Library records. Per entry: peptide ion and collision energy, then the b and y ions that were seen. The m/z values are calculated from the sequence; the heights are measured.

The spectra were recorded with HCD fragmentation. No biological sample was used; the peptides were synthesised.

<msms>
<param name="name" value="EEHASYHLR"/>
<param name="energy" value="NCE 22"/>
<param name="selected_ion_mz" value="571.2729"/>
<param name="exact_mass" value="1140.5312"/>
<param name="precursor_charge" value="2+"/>
<peak_mz>175.119 259.092 396.151 425.262 442.230 467.188 506.752 588.325 675.357 746.394 883.453 967.427</peak_mz>
<ab>11.0 5.0 30.0 7.0 100.0 17.0 20.0 10.0 34.0 25.0 10.0 6.0</ab>
<assignment>"y1" "b2" "b3" "y3" "y7^2" "b4" "y8^2" "y4" "y5" "y6" "y7" "b8"</assignment>
</msms>

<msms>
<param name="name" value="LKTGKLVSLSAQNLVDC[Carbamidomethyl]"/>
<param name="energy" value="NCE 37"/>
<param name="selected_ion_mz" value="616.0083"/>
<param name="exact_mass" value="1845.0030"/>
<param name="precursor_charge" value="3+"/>
<peak_mz>179.048 242.186 294.075 343.234 393.144 400.255 514.329 528.350 549.848 613.877 641.434 670.898 727.440 740.503 827.535 940.619 1027.651 1098.688 1226.747 1340.790</peak_mz>
<ab>100.0 16.0 100.0 4.0 3.0 5.0 2.0 5.0 4.0 10.0 6.0 13.0 4.0 13.0 5.0 7.0 6.0 7.0 3.0 2.0</ab>
<assignment>"y1" "b2" "y2" "b3" "y3" "b4" "b10^2" "b5" "b11^2" "b12^2" "b6" "b13^2" "b14^2" "b7" "b8" "b9" "b10" "b11" "b12" "b13"</assignment>
</msms>

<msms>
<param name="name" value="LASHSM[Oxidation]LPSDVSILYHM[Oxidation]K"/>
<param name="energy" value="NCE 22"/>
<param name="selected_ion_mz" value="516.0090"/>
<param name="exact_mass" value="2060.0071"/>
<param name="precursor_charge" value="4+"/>
<peak_mz>185.128 294.148 322.147 354.181 378.689 410.723 431.207 435.888 454.239 503.773 528.245 561.287 577.779 594.270 597.292 604.803 621.295 626.303 643.287 649.982 653.329 707.354 709.871 756.371 820.439 907.471</peak_mz>
<ab>13.8 3.4 10.3 6.9 13.8 3.4 3.4 44.8 6.9 6.9 6.9 6.9 6.9 17.2 3.4 13.8 13.8 62.1 24.1 100.0 93.1 20.7 3.4 17.2 6.9 3.4</ab>
<assignment>"b2" "y2" "b6^2" "y5^2" "b7^2" "y6^2" "y3" "y11^3" "y7^2" "y8^2" "b10^2" "y9^2" "b11^2" "y4" "y15^3" "y10^2" "b12^2" "y16^3" "b6" "y17^3" "y11^2" "y5" "y12^2" "b7" "y6" "y7"</assignment>
</msms>

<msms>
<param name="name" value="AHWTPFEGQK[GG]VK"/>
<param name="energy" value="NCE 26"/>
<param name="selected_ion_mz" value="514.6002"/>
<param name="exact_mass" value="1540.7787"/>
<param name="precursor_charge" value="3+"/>
<peak_mz>147.113 209.103 246.181 297.145 308.692 337.203 370.679 395.183 401.725 435.201 463.711 488.319 523.785 574.309 593.283 616.378 648.810 667.349 673.399 698.344 740.352 802.442 869.394 926.416 949.510 1046.563</peak_mz>
<ab>20.0 19.0 13.0 13.0 6.0 13.0 9.0 11.0 4.0 14.0 10.0 34.0 14.0 6.0 20.0 20.0 6.0 5.0 100.0 7.0 39.0 46.0 13.0 4.0 9.0 5.0</ab>
<assignment>"y1" "b2" "y2" "b5^2" "y4^2" "y5^2" "b6^2" "b3" "y6^2" "b7^2" "b8^2" "y3" "y8^2" "y9^2" "b5" "y4" "b10^2" "y10^2" "y5" "b11^2" "b6" "y6" "b7" "b8" "y7" "y8"</assignment>
</msms>

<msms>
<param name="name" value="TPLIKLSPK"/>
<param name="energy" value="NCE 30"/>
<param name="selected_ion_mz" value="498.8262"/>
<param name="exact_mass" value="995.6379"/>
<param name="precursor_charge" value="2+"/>
<peak_mz>147.113 199.108 244.166 312.192 399.776 425.276 448.302 572.377 685.461 798.545 895.598</peak_mz>
<ab>27.0 30.0 3.0 42.0 14.0 23.0 100.0 68.0 66.0 64.0 8.0</ab>
<assignment>"y1" "b2" "y2" "b3" "y7^2" "b4" "y8^2" "y5" "y6" "y7" "y8"</assignment>
</msms>

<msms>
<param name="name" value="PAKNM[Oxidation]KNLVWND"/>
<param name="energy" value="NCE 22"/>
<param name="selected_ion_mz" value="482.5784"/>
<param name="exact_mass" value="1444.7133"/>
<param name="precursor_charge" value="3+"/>
<peak_mz>134.045 169.097 248.088 343.686 434.167 457.250 506.784 599.824 639.319 656.845 674.838 1012.561</peak_mz>
<ab>35.4 2.1 35.4 2.1 18.8 14.6 100.0 85.4 4.2 81.2 8.3 2.1</ab>
<assignment>"y1" "b2" "y2" "b6^2" "y3" "b8^2" "b9^2" "b10^2" "y10^2" "b11^2" "y11^2" "b9"</assignment>
</msms>

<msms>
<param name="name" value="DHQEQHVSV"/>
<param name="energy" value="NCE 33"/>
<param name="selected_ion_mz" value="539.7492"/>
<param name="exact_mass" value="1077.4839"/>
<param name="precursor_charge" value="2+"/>
<peak_mz>118.086 205.118 253.093 304.187 381.152 388.160 437.694 441.246 481.210 482.236 510.194 569.304 638.253 698.347 775.312 826.405 874.380</peak_mz>
<ab>3.0 20.0 64.0 3.0 14.0 100.0 17.0 7.0 18.0 4.0 11.0 2.0 53.0 4.0 38.0 9.0 4.0</ab>
<assignment>"y1" "y2" "b2" "y3" "b3" "b6^2" "b7^2" "y4" "b8^2" "y8^2" "b4" "y5" "b5" "y6" "b6" "y7" "b7"</assignment>
</msms>

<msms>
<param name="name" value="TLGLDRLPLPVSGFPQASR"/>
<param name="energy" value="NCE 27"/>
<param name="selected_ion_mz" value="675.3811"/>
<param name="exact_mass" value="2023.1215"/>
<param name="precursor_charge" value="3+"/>
<peak_mz>175.119 215.139 272.160 279.653 333.188 353.188 385.232 433.758 461.247 490.300 523.275 538.827 558.299 588.361 631.877 656.373 660.388 705.368 733.922 762.389 762.936 769.457 820.449 849.421 866.509 876.991 905.502 948.490 962.044 979.594 1045.542 1158.627 1175.715 1319.768 1466.837</peak_mz>
<ab>2.0 20.0 6.0 13.0 2.0 3.0 4.0 9.0 3.0 9.0 50.0 19.0 56.0 5.0 3.0 2.0 4.0 8.0 2.0 28.0 4.0 12.0 13.0 74.0 3.0 4.0 100.0 17.0 1.0 81.0 29.0 1.0 4.0 4.0 2.0</ab>
<assignment>"y1" "b2" "b3" "y5^2" "y3" "y6^2" "b7^2" "b8^2" "y4" "b9^2" "y10^2" "b10^2" "y5" "b11^2" "b12^2" "b6" "b13^2" "y6" "b14^2" "y7" "y14^2" "b7" "y15^2" "y8" "b8" "y16^2" "y17^2" "y9" "y18^2" "b9" "y10" "y11" "b11" "b13" "b14"</assignment>
</msms>

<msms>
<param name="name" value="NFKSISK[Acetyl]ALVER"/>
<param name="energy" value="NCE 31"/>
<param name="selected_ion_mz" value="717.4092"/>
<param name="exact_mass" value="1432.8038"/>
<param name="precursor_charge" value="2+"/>
<peak_mz>175.119 262.119 304.162 390.214 403.230 477.246 516.314 586.854 587.351 590.330 660.388 757.457 844.489 918.504 957.573 1044.605 1172.700</peak_mz>
<ab>7.0 10.0 6.0 4.0 5.0 9.0 5.0 43.0 17.0 3.0 10.0 7.0 44.0 2.0 30.0 100.0 25.0</ab>
<assignment>"y1" "b2" "y2" "b3" "y3" "b4" "y4" "y10^2" "y5" "b5" "y11^2" "y6" "y7" "b8" "y8" "y9" "y10"</assignment>
</msms>